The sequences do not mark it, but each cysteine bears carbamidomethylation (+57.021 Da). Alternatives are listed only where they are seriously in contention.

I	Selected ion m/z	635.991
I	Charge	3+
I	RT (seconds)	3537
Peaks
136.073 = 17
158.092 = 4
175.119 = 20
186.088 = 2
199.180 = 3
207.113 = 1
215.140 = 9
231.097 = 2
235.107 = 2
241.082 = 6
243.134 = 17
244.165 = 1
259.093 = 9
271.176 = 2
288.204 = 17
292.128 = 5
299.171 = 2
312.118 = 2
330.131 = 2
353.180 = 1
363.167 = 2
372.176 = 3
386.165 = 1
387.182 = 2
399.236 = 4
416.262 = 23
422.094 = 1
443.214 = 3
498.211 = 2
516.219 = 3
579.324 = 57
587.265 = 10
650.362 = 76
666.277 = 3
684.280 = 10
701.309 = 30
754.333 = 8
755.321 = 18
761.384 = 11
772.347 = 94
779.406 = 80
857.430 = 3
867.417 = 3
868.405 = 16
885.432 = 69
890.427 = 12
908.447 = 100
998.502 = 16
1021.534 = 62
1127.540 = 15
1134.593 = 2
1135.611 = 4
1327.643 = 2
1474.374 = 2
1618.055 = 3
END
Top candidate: KEEEANALLEEAYQLR, probability 0.99
Chemical formula: C82H132N22O30
Theoretical neutral mass: 1904.9480 Da
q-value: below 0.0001
Source protein: DUF7779 domain-containing protein (SMACR_12808, A0A8S8ZJ90)
Measured neutral mass: 1904.951 Da
Residues the ladder does not order: K1-E3, E4-A5
Assigned peaks:
175.119,y1
288.204,y2
416.262,y3
579.324,y4
650.362,y5
779.406,y6
908.447,y7
1021.534,y8
387.182,b3
587.265,b5
701.309,b6
772.347,b7
885.432,b8
443.214,b8 2+
998.502,b9
1127.540,b10
1327.643,b12
158.092,y1-NH3
271.176,y2-NH3
399.236,y3-NH3
761.384,y6-H2O
890.427,y7-H2O
498.211,b4-H2O
684.280,b6-NH3
754.333,b7-H2O
755.321,b7-NH3
867.417,b8-H2O
868.405,b8-NH3
857.430,b15-H2O 2+
186.088,int AN
207.113,int AY-CO
215.140,int LE-CO
231.097,int EE-CO
235.107,int AY
241.082,int EE-H2O
243.134,int LE
259.093,int EE
292.128,int YQ
299.171,int NAL
312.118,int EEA-H2O
330.131,int EEA
363.167,int AYQ
372.176,int LEE
386.165,int EANA
136.073,immonium Y

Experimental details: Sample from Sordaria macrospora. The sample: strain: R19027 (wild type); genotype: wild type; genome: PRJNA391581; material: mycelium; time: 7 days; medium: BMM liquid medium; method: trypsin digestion, pH 8. Digest: trypsin.